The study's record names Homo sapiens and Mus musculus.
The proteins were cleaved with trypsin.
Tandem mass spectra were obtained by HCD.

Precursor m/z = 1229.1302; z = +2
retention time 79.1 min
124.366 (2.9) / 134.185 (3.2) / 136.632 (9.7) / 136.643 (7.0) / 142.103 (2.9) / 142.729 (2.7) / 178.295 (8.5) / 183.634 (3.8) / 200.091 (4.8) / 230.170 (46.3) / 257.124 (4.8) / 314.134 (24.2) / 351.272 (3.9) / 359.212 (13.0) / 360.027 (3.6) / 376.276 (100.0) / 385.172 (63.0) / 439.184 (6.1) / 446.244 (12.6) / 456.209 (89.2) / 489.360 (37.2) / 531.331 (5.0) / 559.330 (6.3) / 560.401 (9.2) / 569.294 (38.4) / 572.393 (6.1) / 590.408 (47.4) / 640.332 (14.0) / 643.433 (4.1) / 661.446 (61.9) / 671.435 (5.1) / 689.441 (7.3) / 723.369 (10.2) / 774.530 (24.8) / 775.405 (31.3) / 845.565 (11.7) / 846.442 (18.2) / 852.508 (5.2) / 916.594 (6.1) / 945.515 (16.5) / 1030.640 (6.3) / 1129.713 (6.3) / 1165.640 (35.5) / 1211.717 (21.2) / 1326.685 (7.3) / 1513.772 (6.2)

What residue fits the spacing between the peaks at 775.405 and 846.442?
Subtraction gives 71.037, which matches the residue mass of alanine (A) (71.037).

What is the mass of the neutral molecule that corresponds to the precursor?
2456.246 Da, which is the difference m/z − 1.00728 multiplied by 2.

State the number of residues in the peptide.
18 residues.

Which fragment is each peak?
376.28 is y1 | 489.36 is y2 | 560.40 is y3 | 689.44 is y4 | 852.51 is y5 | 1326.69 is y10 | 359.21 is b1 | 446.24 is b2 | 559.33 is b3 | 775.41 is b5 | 846.44 is b6 | 945.52 is b7 | 671.44 is y4-H2O | 531.33 is a3 | 230.17 is whole tag

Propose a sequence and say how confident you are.
[TMT6plex]-ESITDAVWGSESNYEAIK[TMT6plex], confident

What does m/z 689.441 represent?
m/z 689.441 is identified as y4, representing the last 4 residues (EAIK), charge 1+.

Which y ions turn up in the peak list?
y1, y2, y3, y4, y5 and y10.

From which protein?
Nuclear pore complex protein Nup133 (Nup133, Q8R0G9, Mus musculus), residues 317 to 334.